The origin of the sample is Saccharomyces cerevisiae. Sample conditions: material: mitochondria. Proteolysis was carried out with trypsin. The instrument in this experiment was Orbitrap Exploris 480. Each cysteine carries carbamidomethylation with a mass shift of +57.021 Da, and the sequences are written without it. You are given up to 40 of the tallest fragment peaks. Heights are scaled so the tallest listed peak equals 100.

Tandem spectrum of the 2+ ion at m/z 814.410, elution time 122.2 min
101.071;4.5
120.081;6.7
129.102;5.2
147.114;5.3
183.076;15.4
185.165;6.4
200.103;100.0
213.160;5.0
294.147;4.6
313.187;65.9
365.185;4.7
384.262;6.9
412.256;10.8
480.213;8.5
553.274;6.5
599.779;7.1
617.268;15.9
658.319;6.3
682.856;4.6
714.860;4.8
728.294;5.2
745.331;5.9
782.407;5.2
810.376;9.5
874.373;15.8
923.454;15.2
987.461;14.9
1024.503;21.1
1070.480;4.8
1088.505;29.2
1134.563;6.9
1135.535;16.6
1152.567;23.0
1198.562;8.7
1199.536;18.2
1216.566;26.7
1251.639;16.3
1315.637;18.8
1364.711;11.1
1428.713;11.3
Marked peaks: 200.10 = b2, 313.19 = b3, 1088.51 = y9, 1216.57 = y10, 1152.57 = y10-CH4SO, 1024.50 = y9-CH4SO, 1315.64 = y11, 1199.54 = y10-NH3, 1251.64 = y11-CH4SO, 617.27 = y5, 874.37 = y7, 183.08 = b2-NH3, 923.45 = y8-CH4SO, 987.46 = y8, 1428.71 = y12, 1364.71 = y12-CH4SO, 412.26 = b4, 810.38 = y7-CH4SO, 1198.56 = y10-H2O, 480.21 = y4, 599.78 = y10-H2O(2+), 384.26 = a4, 553.27 = y5-CH4SO, 185.17 = internal LV-CO, 658.32 = y11(2+), 745.33 = y6, 147.11 = y1, 782.41 = precursor-CH4SO(2+), 129.10 = y1-H2O, 213.16 = internal LV, 714.86 = y12(2+), 365.19 = y3, 294.15 = y2, 101.07 = imm(Q)
Ranked matches: {"AQLVQTLEQHDAM(+15.99)K": "99%"}
Backbone bonds with an ion: 12 of 13
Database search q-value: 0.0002
Protein match: ATP synthase subunit alpha, mitochondrial (ATP1, P07251)
Position in protein: 251-264
Observed mass: 1626.805 Da
Cleavage: one end was not made by the enzyme